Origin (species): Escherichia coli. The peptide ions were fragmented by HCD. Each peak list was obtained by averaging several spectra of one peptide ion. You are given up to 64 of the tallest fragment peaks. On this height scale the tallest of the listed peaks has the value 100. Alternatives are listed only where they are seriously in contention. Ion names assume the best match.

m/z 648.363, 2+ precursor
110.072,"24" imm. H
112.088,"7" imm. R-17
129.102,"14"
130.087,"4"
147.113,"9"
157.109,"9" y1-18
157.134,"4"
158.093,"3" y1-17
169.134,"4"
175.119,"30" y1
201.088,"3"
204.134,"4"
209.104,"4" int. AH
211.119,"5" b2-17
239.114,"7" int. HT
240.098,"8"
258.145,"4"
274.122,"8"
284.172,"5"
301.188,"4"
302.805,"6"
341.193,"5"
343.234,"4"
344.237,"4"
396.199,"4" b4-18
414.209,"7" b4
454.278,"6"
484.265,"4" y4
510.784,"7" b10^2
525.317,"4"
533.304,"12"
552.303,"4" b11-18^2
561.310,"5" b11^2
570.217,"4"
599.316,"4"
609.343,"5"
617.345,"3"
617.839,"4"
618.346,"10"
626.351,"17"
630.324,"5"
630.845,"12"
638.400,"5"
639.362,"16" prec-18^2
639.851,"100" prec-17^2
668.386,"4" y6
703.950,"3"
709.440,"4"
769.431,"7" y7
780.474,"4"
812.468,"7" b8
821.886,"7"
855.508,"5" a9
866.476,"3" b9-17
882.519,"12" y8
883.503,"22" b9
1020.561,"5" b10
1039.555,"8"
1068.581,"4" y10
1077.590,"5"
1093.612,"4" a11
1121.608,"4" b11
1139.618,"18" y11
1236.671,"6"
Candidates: {"RAGEITALAHTR": 0.99}
Chemical formula: C54H94N20O17 | Explained intensity: 60%